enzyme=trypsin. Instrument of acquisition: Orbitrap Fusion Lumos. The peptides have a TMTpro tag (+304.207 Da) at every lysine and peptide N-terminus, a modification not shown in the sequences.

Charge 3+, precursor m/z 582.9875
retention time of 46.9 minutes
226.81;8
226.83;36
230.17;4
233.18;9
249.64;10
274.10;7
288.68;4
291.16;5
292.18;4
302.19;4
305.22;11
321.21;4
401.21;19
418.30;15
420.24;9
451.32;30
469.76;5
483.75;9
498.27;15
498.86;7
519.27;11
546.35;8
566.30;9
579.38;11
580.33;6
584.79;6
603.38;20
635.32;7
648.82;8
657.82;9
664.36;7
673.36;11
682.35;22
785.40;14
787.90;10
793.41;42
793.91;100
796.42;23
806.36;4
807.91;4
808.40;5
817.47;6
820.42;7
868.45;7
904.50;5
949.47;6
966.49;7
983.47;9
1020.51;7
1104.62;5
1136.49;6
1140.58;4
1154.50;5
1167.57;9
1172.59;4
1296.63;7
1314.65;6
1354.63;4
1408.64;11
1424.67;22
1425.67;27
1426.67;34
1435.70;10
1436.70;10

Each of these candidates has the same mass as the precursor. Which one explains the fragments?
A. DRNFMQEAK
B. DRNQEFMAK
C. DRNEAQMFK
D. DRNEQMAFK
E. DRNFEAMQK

E

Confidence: near certain, 99%
Peaks accounted for:
ion	m/z
b2++	288.68
intact tag	305.22
b1	420.24
y1	451.32
b5++	483.75
b6++	519.27
y2	579.38
b7++	584.79
b8++	648.82
y8++	664.36
b3-NH3	673.36
b4-NH3	820.42
b5-NH3	949.47
b5	966.49
b6-NH3	1020.51
b8	1296.63